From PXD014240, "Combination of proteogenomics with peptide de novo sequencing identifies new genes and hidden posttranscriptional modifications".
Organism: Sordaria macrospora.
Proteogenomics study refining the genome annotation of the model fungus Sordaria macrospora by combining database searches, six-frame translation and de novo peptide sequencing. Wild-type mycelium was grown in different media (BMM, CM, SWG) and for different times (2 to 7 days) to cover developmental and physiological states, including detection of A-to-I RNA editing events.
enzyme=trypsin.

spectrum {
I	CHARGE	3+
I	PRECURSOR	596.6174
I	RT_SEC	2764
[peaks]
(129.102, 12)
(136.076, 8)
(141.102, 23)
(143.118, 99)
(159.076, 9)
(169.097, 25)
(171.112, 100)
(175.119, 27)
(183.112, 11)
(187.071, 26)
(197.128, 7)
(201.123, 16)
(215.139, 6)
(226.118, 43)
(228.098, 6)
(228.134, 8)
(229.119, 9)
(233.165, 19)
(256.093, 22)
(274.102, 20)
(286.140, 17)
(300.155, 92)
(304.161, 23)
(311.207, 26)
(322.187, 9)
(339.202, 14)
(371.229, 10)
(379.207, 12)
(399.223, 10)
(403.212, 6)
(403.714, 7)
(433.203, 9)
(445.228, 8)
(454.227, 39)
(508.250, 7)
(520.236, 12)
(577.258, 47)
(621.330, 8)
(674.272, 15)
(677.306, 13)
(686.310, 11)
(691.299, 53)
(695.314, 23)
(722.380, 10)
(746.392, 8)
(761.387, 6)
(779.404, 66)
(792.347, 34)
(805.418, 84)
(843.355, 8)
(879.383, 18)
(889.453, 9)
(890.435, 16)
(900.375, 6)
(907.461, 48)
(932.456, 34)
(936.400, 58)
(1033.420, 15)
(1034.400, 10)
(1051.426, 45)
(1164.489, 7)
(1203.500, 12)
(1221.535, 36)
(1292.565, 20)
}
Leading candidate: GLEVPAGLDGSTNGSEER, probability 99%
Modified residues: none
Precursor mass error: -1.7 ppm
Bonds covered: 15 of 17
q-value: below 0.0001
Taxon: Sordaria macrospora
Neutral mass: 1786.830 Da
Residues whose order the peaks leave open: G1-L2, G7-L8
Peak assignments:
b2+ 171.112
a2+ 143.118
b3+ 300.155
y9+ 936.400
y6+ 691.299
y5+ 577.258
y10+ 1051.426
internal PAG 226.118
internal PAGLD 454.227
y12+ 1221.535
y7+ 792.347
y1+ 175.119
internal PA 169.097
internal PA-CO 141.102
y2+ 304.161
y14++ 695.314
internal GSE-H2O 256.093
y13+ 1292.565
internal GSE 274.102
y8+ 879.383
internal EV-CO 201.123
y10-H2O+ 1033.420
y6-NH3+ 674.272
internal PAGL 339.202
y4+ 520.236
y14-H2O++ 686.310
a4+ 371.229
b4+ 399.223
y10-NH3+ 1034.400
y3+ 433.203
internal EV 229.119
internal VP 197.128
Likely also present: DAVQGTLEGFR, 2+, precursor 596.80. Ions: b2+ 187.071, b3+ 286.140, y2+ 322.187, y3+ 379.207, y4+ 508.250, y5+ 621.330, y6+ 722.380, y7+ 779.404, y8+ 907.461